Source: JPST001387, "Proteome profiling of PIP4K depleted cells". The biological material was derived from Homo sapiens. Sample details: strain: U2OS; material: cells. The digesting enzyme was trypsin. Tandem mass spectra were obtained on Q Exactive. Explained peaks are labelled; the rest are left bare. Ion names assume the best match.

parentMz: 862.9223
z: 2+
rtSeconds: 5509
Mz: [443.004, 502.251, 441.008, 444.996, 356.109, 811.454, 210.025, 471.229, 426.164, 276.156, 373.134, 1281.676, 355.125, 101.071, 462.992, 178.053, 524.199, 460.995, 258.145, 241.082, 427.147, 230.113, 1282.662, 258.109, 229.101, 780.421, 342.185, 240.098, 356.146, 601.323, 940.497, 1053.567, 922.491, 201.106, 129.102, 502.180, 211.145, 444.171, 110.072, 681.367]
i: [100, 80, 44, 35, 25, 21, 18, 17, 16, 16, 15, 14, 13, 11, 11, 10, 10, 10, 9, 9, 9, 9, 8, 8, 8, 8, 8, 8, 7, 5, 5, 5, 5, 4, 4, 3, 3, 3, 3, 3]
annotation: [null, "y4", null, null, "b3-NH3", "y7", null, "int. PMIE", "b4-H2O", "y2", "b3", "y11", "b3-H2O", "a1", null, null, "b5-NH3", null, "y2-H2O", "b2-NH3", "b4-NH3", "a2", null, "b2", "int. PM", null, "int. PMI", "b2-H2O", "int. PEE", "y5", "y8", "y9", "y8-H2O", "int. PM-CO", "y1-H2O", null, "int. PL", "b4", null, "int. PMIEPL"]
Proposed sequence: QEDAPMIEPLVPEEK, probability 99%
Formula: C75H121N17O27S
Calculated monoisotopic mass: 1723.8339 Da
Error: -2.2 ppm
Backbone bonds with an ion: 9 of 14
Observed mass: 1723.830 Da